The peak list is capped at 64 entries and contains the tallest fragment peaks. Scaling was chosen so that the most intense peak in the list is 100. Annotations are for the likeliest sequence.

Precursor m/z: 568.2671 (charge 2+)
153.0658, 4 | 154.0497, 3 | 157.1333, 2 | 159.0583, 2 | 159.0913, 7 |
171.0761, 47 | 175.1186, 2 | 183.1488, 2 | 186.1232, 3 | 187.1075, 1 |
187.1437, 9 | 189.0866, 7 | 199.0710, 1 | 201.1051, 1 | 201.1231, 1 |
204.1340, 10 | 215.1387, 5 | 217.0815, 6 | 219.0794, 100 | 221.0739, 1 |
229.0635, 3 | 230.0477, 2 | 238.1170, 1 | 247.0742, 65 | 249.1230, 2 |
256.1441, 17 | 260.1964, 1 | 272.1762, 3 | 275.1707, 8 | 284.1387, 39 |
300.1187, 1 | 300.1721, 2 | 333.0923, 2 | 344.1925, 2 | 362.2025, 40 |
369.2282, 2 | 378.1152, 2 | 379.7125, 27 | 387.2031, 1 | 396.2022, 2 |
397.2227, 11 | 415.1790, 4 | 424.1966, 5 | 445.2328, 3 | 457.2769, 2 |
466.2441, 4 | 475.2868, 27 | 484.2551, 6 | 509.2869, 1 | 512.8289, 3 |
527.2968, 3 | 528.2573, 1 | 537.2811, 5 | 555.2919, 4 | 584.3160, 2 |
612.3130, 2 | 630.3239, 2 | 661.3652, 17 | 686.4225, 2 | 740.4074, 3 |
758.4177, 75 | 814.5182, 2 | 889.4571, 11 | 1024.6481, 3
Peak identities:
mz,ion
204.1340,y(2) +GK
275.1707,y(3) +A
362.2025,y(4) +S
475.2868,y(5) +I
661.3652,y(6) +W
758.4177,y(7) +P
379.7125,y(7)^2
889.4571,y(8) +M
445.2328,y(8)^2
247.0742,b(2) +DM
378.1152,b(3) +M
186.1232,y(2)-H2O
187.1075,y(2)-NH3
344.1925,y(4)-H2O
457.2769,y(5)-H2O
740.4074,y(7)-H2O
229.0635,b(2)-H2O
219.0794,a(2)
201.1231,int IS
256.1441,int PW-CO
272.1762,int WI-CO
284.1387,int PW
300.1721,int WI
387.2031,int WIS
397.2227,int PWI
415.1790,int MPW
484.2551,int PWIS
555.2919,int PWISA
612.3130,int PWISAG
159.0913,imm. W
ID: DMMPWISAGK - very high
Modified residues: none | Theoretical neutral mass: 1134.5202 Da | Precursor error: -0.5 ppm | Matched intensity: 78% | Backbone bonds with an ion: 7 of 9 | Measured neutral mass: 1134.520 Da | Order not fixed by the main ion series: D1-M2, G9-K10

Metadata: Species listed for the study: Alteromonas macleodii and Ruegeria pomeroyi DSS-3. The sample: strain: DSS-3; material: cells; medium: acetate. Digestion: trypsin. The instrument in this experiment was Orbitrap Fusion.